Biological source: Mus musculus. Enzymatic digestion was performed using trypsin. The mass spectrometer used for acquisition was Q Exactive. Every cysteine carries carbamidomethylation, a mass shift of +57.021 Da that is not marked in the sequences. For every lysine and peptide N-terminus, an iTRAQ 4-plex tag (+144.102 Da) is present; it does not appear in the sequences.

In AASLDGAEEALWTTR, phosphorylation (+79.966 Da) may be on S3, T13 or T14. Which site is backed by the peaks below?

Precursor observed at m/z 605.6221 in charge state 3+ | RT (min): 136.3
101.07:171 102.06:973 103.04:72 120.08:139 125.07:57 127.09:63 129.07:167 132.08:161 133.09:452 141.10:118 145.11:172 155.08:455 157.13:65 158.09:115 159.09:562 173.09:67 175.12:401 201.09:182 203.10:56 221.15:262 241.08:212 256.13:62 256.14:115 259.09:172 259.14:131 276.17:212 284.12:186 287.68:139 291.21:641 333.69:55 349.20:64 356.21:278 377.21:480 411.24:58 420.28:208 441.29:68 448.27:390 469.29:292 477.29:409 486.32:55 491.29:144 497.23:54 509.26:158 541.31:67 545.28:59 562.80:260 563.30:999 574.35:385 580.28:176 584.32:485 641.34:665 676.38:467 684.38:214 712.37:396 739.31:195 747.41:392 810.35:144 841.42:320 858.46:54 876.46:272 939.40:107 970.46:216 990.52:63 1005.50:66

The position is S3, as in AAS[+79.9663]LDGAEEALWTTR. Localization to S3 is in line with y3 at 377.21, y4 at 563.30 and y5 at 676.38; localization to T13 is not. Putting the modification on S3 matches y3 at 377.21, y4 at 563.30 and y5 at 676.38; putting it on T14 does not.

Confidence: 99%
Fragment assignments: 175.12 y1 | 276.17 y2 | 377.21 y3 | 563.30 y4 | 676.38 y5 | 747.41 y6 | 876.46 y7 | 1005.50 y8 | 739.31 b6 | 810.35 b7 | 939.40 b8 | 158.09 y1-NH3 | 259.14 y2-NH3 | 545.28 y4-H2O | 356.21 b3-H3PO4 | 469.29 b4-H3PO4 | 584.32 b5-H3PO4 | 641.34 b6-H3PO4 | 712.37 b7-H3PO4 | 841.42 b8-H3PO4 | 970.46 b9-H3PO4 | 101.07 internal GA-CO | 129.07 internal GA | 173.09 internal AE-CO | 201.09 internal AE | 203.10 internal TT | 241.08 internal EE-H2O | 259.09 internal EE | 102.06 immonium E | 159.09 immonium W | 145.11 whole tag